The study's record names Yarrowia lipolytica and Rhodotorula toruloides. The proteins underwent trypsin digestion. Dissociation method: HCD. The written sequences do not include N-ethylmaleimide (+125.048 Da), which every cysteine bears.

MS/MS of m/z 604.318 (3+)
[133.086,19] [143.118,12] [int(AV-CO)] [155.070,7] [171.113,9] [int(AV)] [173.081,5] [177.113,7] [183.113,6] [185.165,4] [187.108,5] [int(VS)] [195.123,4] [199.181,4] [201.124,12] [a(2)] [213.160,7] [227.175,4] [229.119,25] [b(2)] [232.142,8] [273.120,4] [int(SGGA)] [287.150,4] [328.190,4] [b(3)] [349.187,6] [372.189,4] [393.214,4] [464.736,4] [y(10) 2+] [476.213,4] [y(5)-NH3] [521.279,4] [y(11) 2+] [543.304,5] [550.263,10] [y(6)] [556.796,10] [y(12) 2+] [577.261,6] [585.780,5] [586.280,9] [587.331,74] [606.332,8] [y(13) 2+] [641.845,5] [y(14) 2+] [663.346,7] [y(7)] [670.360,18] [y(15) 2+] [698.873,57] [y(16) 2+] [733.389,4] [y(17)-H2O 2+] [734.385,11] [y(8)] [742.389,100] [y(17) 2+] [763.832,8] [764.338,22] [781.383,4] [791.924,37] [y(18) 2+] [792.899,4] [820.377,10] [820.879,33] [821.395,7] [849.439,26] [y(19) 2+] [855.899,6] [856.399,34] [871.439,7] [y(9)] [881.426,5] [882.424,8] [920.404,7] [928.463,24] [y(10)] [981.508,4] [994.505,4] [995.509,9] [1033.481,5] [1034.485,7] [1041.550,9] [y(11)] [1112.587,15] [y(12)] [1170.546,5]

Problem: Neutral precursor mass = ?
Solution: Mass (neutral) 1809.932 Da, computed as (m/z − 1.00728) × 3.

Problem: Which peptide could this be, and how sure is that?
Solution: LN[Deamidated]VSGGAVALGHALGSSGSR
Conf.: firm